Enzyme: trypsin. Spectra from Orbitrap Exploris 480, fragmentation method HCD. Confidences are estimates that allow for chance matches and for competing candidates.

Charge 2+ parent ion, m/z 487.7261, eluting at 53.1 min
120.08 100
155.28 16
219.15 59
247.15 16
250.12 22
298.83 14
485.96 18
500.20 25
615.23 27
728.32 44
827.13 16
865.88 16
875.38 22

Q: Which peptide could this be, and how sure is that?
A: VFLDCFCK
Confidence: firm

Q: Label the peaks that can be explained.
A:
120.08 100 Imm-F
155.28 16 none
219.15 59 a2+
247.15 16 b2+
250.12 22 y2+
298.83 14 none
485.96 18 none
500.20 25 y4+
615.23 27 y5+
728.32 44 y6+
827.13 16 none
865.88 16 none
875.38 22 y7+

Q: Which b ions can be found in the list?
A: b2.

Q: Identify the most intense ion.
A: m/z 120.08 is Imm-F: the immonium ion of phenylalanine.